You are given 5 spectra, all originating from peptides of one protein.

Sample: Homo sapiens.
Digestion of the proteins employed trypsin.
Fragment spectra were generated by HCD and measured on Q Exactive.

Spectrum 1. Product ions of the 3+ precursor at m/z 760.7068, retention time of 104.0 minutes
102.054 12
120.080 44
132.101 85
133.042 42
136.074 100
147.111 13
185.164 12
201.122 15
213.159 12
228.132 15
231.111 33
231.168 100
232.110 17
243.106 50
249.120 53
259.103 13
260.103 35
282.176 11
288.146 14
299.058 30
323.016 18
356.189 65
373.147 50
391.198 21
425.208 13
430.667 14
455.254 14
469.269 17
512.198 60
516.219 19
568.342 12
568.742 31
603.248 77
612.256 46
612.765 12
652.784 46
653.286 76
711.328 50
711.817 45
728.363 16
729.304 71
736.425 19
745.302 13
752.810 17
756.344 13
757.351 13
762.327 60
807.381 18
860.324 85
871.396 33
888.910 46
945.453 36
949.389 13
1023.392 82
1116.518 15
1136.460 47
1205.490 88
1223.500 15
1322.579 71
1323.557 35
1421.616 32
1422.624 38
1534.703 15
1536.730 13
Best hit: RMPC(cam)AEDYLSVVLNQLC(cam)VL (high)
Annotation: y(1) +L (132.101); y(2) +V (231.168); y(3) +C(cam) (391.198); b(2) +RM (288.146); b(6) (745.302); b(7) +D (860.324); b(7)^2 (430.667); b(8) +Y (1023.392); b(8)^2 (512.198); b(9) +L (1136.460); b(9)^2 (568.742); b(10) +S (1223.500); b(10)^2 (612.256); b(11) +V (1322.579); b(12) +V (1421.616); b(12)^2 (711.328); b(13) +L (1534.703); b(15)^2 +NQ (888.910); b(16)^2 +L (945.453); y(2)-H2O (213.159); b(10)-H2O (1205.490); b(10)-H2O^2 (603.248); b(11)-H2O^2 (652.784); b(11)-NH3^2 (653.286); internal LS (201.122); internal LN (228.132); internal C(cam)V-CO (232.110); internal NQ (243.106); internal C(cam)V (260.103); internal LNQ (356.189); internal VLNQ (455.254); internal LNQL (469.269); internal NQLC(cam) (516.219); immonium E (102.054); immonium C(cam) (133.042); immonium Y (136.074); b(12) M+1 (1422.624)

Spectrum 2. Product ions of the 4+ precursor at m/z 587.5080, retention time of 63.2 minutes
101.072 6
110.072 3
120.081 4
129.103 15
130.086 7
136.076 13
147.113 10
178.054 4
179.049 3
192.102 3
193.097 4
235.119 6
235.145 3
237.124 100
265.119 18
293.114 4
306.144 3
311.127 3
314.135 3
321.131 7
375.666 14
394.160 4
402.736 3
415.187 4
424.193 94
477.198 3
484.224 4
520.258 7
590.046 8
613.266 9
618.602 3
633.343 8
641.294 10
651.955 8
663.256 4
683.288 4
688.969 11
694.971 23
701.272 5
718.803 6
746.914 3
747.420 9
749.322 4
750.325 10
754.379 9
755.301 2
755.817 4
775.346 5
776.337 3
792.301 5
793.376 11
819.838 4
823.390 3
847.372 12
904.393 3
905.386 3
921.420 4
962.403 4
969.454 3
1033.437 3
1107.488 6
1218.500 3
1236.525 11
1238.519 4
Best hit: TYETTLEKCCAAADPHECYAK (high)
Annotation: y(1) +K (147.113); y(4) +CYA (484.224); y(5) +E (613.266); y(6) +H (750.325); y(6)^2 (375.666); y(7) +P (847.372); y(7)^2 (424.193); y(8) +D (962.403); y(9) +A (1033.437); y(15)^2 (819.838); y(18)^3 +TTL (651.955); y(19)^3 +E (694.971); y(20)^3 +Y (749.322); b(2) +TY (265.119); b(3) +E (394.160); y(1)-H2O (129.103); y(1)-NH3 (130.086); y(7)-H2O^2 (415.187); b(4)-H2O (477.198); a(2) (237.124); internal PH (235.119); internal YE (293.114); internal PHECYA (701.272); immonium H (110.072); immonium Y (136.076)

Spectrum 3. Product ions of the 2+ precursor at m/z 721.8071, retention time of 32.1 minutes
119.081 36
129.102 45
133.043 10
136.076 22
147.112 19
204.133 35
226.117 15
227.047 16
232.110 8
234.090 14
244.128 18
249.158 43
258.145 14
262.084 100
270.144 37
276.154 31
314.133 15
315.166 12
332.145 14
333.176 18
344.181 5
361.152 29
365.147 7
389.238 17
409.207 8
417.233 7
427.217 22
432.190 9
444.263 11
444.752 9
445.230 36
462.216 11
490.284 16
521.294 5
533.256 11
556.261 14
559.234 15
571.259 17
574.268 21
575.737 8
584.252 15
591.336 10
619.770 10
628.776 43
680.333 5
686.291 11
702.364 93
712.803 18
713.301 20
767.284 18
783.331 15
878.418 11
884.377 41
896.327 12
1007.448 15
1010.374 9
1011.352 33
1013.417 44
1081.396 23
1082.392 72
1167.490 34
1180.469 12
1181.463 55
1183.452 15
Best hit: ADDKETCFAEEGK (high)
Annotation: y(1) +K (147.112); y(2) +G (204.133); y(3) +E (333.176); y(4) +E (462.216); y(5) +A (533.256); y(6) +F (680.333); y(7) +C (783.331); y(8) +T (884.377); y(9) +E (1013.417); y(10)^2 +K (571.259); y(11)^2 +D (628.776); y(12)^2 +D (686.291); b(5) (559.234); y(1)-H2O (129.102); y(3)-H2O (315.166); y(11)-H2O^2 (619.770); p-H2O^2 (712.803); p-NH3^2 (713.301)

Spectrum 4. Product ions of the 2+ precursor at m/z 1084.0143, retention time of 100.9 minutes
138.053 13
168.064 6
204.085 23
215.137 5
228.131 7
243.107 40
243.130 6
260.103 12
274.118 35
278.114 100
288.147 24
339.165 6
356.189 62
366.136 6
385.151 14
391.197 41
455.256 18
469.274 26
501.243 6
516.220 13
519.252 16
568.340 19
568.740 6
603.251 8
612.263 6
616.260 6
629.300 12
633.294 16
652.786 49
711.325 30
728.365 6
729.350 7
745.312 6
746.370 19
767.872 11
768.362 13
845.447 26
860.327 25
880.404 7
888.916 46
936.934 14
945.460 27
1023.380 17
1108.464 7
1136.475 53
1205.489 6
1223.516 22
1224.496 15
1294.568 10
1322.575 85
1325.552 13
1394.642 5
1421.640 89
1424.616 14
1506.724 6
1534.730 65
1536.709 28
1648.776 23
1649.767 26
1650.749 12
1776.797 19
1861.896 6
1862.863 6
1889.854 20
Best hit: RMPC(cam)AEDYLSVVLNQLC(cam)V (high)
Annotation: y(2) +C(cam)V (278.114); y(3) +L (391.197); y(4) +Q (519.252); y(5) +N (633.294); y(6) +L (746.370); y(7) +V (845.447); b(2) +RM (288.147); b(5) +PC(cam)A (616.260); b(6) +E (745.312); b(7) +D (860.327); b(8) +Y (1023.380); b(9) +L (1136.475); b(9)^2 (568.740); b(10) +S (1223.516); b(10)^2 (612.263); b(11) +V (1322.575); b(12) +V (1421.640); b(12)^2 (711.325); b(13) +L (1534.730); b(13)^2 (767.872); b(14) +N (1648.776); b(15) +Q (1776.797); b(15)^2 (888.916); b(16)^2 +L (945.460); y(2)-H2O (260.103); y(4)-H2O (501.243); y(6)-NH3 (729.350); y(16)-H2O (1861.896); y(16)-NH3 (1862.863); b(10)-H2O (1205.489); b(10)-H2O^2 (603.251); b(11)-H2O^2 (652.786); b(15)-NH3^2 (880.404); b(16)-NH3^2 (936.934); a(13) (1506.724); internal LN (228.131); internal NQ (243.107); internal LC(cam) (274.118); internal LNQ (356.189); internal VLNQ (455.256); internal LNQL (469.274); internal NQLC(cam) (516.220); b(14) M+1 (1649.767)

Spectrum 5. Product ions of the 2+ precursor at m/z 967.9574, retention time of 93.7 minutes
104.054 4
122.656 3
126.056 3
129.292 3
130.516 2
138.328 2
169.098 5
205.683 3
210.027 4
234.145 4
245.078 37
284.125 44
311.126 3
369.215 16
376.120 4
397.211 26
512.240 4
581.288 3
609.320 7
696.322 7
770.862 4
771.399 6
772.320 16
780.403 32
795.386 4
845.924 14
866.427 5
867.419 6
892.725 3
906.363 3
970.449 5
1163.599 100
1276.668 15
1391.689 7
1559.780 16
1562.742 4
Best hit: DEMPADLPSLAADFVESK (high)
Annotation: y(2) +SK (234.145); y(5) +FVE (609.320); y(7) +AD (795.386); y(8) +A (866.427); y(11) +PSL (1163.599); y(12) +L (1276.668); y(13) +D (1391.689); y(15) +PA (1559.780); y(15)^2 (780.403); y(16)^2 +M (845.924); b(2) +DE (245.078); b(3) +M (376.120); b(7) (772.320); y(15)-H2O^2 (771.399); internal PA (169.098); internal PAD (284.125); internal PSLA (369.215); internal PADL (397.211); immonium M (104.054)

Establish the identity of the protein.
Albumin (ALB, P02768).

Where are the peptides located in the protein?
DEMPADLPSLAADFVESK (320-337), TYETTLEKCCAAADPHECYAK (376-396), RMPCAEDYLSVVLNQLCV (469-486), RMPCAEDYLSVVLNQLCVL (469-487), ADDKETCFAEEGK (585-597).

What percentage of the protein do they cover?
71 of 609 amino acid residues (12%).